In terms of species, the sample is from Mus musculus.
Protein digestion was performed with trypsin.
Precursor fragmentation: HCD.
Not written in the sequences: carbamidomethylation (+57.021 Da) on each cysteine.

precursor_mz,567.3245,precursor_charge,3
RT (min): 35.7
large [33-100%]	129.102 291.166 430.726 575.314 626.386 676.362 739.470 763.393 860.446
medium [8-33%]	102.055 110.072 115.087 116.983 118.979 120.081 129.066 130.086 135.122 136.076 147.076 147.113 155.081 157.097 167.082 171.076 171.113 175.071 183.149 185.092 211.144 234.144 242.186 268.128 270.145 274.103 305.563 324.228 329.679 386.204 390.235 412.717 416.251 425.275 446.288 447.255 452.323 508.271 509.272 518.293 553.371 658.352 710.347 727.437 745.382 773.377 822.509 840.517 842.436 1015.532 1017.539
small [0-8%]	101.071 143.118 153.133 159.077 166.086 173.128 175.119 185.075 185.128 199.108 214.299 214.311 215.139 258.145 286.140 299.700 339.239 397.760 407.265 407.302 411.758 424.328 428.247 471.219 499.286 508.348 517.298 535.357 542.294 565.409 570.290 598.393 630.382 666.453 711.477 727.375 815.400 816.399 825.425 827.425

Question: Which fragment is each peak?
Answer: int(GA-CO) (101.07), int(GA) (129.07), y(1)-H2O (129.10), y(1)-NH3 (130.09), a(2) (147.08), y(1) (147.11), int(GV) (157.10), int(TG) (159.08), int(PS-H2O) (167.08), int(TP-CO) (171.11), b(2) (175.07), int(PI-CO) (183.15), int(PS) (185.09), int(TP) (199.11), int(PI) (211.14), int(LT) (215.14), y(2) (234.14), int(LK) (242.19), int(TPS-H2O) (268.13), b(3)-H2O (270.15), int(TPS) (286.14), y(3) (291.17), int(PIL) (324.23), y(8)-H2O²⁺ (329.68), int(LKP) (339.24), y(4) (390.24), b(8)-H2O²⁺ (411.76), b(4) (416.25), int(PILT) (425.28), y(10)²⁺ (430.73), y(5) (447.26), int(LKPI) (452.32), int(PSTGAG) (471.22), y(6) (518.29), y(7) (575.31), a(6) (598.39), b(6) (626.39), y(8)-H2O (658.35), y(8) (676.36), a(7) (711.48), b(7) (739.47), y(9)-H2O (745.38), y(9) (763.39), b(8)-H2O (822.51), b(8) (840.52), y(10)-H2O (842.44), y(10) (860.45)

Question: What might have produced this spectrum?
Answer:
1. SSLKPILTPSTGAGVGSK | 99%

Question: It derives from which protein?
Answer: Collagen alpha-3(VI) chain (Col6a3, E9PWQ3), residues 1211 to 1228.

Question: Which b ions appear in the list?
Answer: b2, b4, b6, b7 and b8.